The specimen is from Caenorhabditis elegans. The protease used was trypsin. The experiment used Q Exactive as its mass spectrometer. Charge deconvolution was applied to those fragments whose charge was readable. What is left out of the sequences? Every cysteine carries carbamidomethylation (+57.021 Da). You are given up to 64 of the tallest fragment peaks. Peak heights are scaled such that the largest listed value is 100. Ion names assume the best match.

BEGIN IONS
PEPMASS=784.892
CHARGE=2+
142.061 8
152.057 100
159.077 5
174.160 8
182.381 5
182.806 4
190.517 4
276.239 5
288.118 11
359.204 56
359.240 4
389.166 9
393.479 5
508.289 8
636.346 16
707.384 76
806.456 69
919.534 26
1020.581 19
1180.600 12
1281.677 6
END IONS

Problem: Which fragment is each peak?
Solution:
159.077: b2
288.118: b3
389.166: b4
508.289: y4
636.346: y5
707.384: y6
806.456: y7
919.534: y8
1020.581: y9
1180.600: y10
1281.677: y11

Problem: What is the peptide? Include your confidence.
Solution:
1) TGETCTLVAQGYLR, 0.99

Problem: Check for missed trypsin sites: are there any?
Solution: No missed cleavages.

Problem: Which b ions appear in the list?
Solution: b2, b3 and b4.

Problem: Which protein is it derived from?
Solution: Pre-rRNA-processing protein TSR1 homolog (tag-151, Q19329), residues 265 to 278.